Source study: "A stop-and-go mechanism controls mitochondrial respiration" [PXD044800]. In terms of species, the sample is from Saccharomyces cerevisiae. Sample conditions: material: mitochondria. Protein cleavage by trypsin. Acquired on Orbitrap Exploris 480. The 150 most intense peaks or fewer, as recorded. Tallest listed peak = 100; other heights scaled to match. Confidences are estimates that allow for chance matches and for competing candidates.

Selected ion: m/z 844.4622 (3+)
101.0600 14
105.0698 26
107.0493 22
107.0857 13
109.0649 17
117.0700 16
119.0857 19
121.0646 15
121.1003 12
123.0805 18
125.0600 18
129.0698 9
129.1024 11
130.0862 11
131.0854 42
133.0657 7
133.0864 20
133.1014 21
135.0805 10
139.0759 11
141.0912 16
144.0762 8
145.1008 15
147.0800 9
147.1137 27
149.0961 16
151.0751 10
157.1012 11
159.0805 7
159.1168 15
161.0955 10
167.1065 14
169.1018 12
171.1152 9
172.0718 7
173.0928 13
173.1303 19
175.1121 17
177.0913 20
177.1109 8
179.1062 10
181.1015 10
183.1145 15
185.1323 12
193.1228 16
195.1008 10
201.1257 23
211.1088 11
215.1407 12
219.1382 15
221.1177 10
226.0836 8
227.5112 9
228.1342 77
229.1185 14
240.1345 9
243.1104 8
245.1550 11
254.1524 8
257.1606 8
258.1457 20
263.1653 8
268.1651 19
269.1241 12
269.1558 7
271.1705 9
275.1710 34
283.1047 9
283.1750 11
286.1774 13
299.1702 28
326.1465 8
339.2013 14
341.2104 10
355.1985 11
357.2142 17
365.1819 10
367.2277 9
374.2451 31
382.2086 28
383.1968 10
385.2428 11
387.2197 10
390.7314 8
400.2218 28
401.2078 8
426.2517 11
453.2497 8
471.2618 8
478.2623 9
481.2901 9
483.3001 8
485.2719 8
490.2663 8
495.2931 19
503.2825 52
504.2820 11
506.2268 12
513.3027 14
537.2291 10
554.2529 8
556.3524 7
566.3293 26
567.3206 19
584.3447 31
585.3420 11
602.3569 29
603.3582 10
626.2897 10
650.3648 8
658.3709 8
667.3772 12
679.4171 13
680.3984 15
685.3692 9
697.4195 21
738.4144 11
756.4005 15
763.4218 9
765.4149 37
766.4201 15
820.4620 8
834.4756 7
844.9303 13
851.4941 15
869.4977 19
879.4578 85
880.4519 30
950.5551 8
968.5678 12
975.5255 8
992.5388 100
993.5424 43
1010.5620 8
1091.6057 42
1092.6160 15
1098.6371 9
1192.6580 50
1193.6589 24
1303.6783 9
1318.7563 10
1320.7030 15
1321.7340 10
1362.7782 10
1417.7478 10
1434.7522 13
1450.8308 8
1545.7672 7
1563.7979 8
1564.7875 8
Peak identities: 147.1137 is y1; 275.1710 is y2; 374.2451 is y3; 503.2825 is y4; 602.3569 is y5; 765.4149 is y6; 879.4578 is y7; 992.5388 is y8; 1091.6057 is y9; 1192.6580 is y10; 1320.7030 is y12; 1434.7522 is y13; 1563.7979 is y14; 228.1342 is b2; 299.1702 is b3; 400.2218 is b4; 513.3027 is b5; 584.3447 is b6; 697.4195 is b7; 869.4977 is b9; 968.5678 is b10; 129.1024 is y1-H2O; 130.0862 is y1-NH3; 257.1606 is y2-H2O; 258.1457 is y2-NH3; 357.2142 is y3-NH3; 485.2719 is y4-H2O; 975.5255 is y8-NH3; 1303.6783 is y12-NH3; 1417.7478 is y13-NH3; 1545.7672 is y14-H2O; 211.1088 is b2-NH3; 382.2086 is b4-H2O; 383.1968 is b4-NH3; 495.2931 is b5-H2O; 566.3293 is b6-H2O; 567.3206 is b6-NH3; 679.4171 is b7-H2O; 680.3984 is b7-NH3; 851.4941 is b9-H2O; 950.5551 is b10-H2O; 1321.7340 is b14-H2O; 144.0762 is int NG-CO; 172.0718 is int NG; 173.0928 is int AT; 215.1407 is int TL; 229.1185 is int VE; 243.1104 is int NGA; 268.1651 is int ATL-H2O; 286.1774 is int ATL; 385.2428 is int ITAV; 490.2663 is int VLNY; 506.2268 is int NYVE; 504.2820 is y4 isotope; 603.3582 is y5 isotope; 766.4201 is y6 isotope; 993.5424 is y8 isotope; 1092.6160 is y9 isotope; 1193.6589 is y10 isotope
Assignment: LNATLAITAVENGATVLNYVEVQK (0.99)
Modifications: none | Chemical formula: C112H187N29O37 | Calculated monoisotopic mass: 2530.3643 Da | Precursor mass error: +0.2 ppm | Share of listed intensity explained: 53% | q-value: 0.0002 | Organism: Saccharomyces cerevisiae | Measured neutral mass: 2530.365 Da | Order not shown by the fragments: L1-N2, T8-A9, G13-A14